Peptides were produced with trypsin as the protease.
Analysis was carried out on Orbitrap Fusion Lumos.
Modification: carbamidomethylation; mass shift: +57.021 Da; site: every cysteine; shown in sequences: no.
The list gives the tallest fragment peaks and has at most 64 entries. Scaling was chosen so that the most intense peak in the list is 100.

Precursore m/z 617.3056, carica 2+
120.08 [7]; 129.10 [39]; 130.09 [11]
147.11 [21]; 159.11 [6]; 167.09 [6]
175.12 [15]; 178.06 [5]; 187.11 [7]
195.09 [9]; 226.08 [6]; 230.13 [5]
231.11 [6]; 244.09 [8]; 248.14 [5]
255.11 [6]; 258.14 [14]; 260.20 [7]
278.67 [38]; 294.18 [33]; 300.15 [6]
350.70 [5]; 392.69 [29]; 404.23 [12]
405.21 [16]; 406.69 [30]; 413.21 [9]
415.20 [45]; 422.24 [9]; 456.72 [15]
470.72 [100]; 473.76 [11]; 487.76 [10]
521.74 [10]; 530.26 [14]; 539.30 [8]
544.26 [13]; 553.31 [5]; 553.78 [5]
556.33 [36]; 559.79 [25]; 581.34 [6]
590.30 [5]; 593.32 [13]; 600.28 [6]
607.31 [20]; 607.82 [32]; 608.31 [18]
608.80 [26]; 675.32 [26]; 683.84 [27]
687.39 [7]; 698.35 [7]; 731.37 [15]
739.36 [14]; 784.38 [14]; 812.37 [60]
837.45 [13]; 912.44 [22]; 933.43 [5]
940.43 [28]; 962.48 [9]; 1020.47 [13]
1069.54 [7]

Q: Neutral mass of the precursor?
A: 1232.597 Da, obtained as 2 × (m/z − 1.00728).

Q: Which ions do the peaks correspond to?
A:
147.11: y1 +K
294.18: y2 +F
422.24: y3 +Q
962.48: y8
559.79: y9²⁺ +R
675.32: b6
812.37: b7 +H
406.69: b7²⁺
940.43: b8 +Q
470.72: b8²⁺
544.26: b9²⁺ +F
129.10: y1-H2O
130.09: y1-NH3
404.23: y3-H2O
405.21: y3-NH3
255.11: b2-NH3
600.28: b5-H2O
784.38: a7
912.44: a8
608.80: parent-NH3²⁺
167.09: int. GH-CO
195.09: int. GH
120.08: imm(F)

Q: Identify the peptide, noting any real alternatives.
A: DRFAQGHQFK
Confidence: 99%
Runners-up: none in contention

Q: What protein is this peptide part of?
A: Mg-chelatase subunit ChlI-like protein (Fjoh_4336, A5FBS5), residues 468 to 477.

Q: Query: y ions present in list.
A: y1, y2, y3, y8 and y9.